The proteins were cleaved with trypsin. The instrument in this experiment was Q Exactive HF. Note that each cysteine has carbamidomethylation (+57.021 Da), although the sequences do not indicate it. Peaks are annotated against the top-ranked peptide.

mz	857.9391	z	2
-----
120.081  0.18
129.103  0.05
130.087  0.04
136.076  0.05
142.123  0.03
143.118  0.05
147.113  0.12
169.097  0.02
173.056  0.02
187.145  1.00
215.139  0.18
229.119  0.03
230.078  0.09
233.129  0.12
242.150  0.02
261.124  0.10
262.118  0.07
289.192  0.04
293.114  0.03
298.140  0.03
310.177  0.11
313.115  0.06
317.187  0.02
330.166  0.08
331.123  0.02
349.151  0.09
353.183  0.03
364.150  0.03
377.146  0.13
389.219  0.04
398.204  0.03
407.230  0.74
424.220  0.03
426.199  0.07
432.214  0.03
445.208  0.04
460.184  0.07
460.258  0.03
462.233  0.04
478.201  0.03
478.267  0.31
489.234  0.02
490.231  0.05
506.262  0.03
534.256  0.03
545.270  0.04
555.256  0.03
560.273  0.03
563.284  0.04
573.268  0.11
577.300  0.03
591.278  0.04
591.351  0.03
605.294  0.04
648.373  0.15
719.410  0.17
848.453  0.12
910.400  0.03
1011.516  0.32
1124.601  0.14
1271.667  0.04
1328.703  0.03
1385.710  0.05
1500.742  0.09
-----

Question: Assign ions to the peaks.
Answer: 147.11 -> y1 +K | 310.18 -> y2 +Y | 407.23 -> y3 +P | 478.27 -> y4 +A | 591.35 -> y5 +L | 648.37 -> y6 +G | 719.41 -> y7 +A | 848.45 -> y8 +E | 1011.52 -> y9 +Y | 506.26 -> y9 2+ | 1124.60 -> y10 +I | 1271.67 -> y11 +F | 1328.70 -> y12 +G | 1385.71 -> y13 +G | 1500.74 -> y14 +D | 215.14 -> b2 +TL | 330.17 -> b3 +D | 591.28 -> b6 +GGF | 129.10 -> y1-H2O | 130.09 -> y1-NH3 | 389.22 -> y3-H2O | 460.26 -> y4-H2O | 426.20 -> b5-H2O | 573.27 -> b6-H2O | 187.15 -> a2 | 563.28 -> a6 | 169.10 -> int(AP) | 173.06 -> int(DG) | 229.12 -> int(LD) | 230.08 -> int(DGG) | 233.13 -> int(PY-CO) | 242.15 -> int(AGL) | 261.12 -> int(PY) | 262.12 -> int(GGF) | 293.11 -> int(YE) | 364.15 -> int(YEA) | 377.15 -> int(DGGF) | 120.08 -> F immonium | 136.08 -> Y immonium

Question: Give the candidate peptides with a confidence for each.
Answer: TLDGGFIYEAGLAPYK (0.99)

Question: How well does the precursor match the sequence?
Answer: m/z calculated: 857.9380. Resulting error: +1.3 ppm.

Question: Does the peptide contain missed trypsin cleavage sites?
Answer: None.